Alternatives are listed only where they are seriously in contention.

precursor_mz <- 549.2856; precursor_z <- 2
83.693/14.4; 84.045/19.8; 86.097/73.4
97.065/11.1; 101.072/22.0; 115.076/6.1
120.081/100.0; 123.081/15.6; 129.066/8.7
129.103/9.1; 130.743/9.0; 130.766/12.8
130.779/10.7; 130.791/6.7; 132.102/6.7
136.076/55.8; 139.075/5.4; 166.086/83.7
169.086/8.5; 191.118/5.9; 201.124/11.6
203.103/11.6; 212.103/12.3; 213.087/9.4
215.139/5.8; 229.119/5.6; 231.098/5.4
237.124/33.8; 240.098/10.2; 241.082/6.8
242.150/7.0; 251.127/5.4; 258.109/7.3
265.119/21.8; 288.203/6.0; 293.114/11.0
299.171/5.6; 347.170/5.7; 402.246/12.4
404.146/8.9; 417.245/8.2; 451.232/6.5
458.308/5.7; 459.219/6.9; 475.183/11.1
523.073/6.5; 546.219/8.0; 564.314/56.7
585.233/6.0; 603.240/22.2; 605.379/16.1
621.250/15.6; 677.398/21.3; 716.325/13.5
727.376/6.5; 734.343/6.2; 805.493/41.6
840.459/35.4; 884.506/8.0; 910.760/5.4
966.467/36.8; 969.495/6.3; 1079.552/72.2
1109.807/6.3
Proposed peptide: QEYLFERI
Posterior probability: 0.99
Runners-up: none found
Theoretical neutral mass: 1096.5553 Da
Mass error: +1.2 ppm
Matched intensity: 46%
Bond coverage: 7 of 7
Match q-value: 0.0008
Taxon: Homo sapiens
Explained peaks:
132.102 y1
288.203 y2
417.245 y3
564.314 y4
677.398 y5
840.459 y6
969.495 y7
258.109 b2
966.467 b7
240.098 b2-H2O
241.082 b2-NH3
404.146 b3-NH3
101.072 a1
265.119 EY-CO internal
293.114 EY internal
84.045 E-H2O immonium
86.097 L/I immonium
120.081 F immonium
136.076 Y immonium

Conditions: Material from Homo sapiens was analysed. The sample: material: lung tumor tissue; clinical group: non-small cell lung carcinoma; extract: MHC class I immunoprecipitation (W6/32), eluted peptides. A protease was not used on the sample before the peptides were measured. Spectra from orbitrap.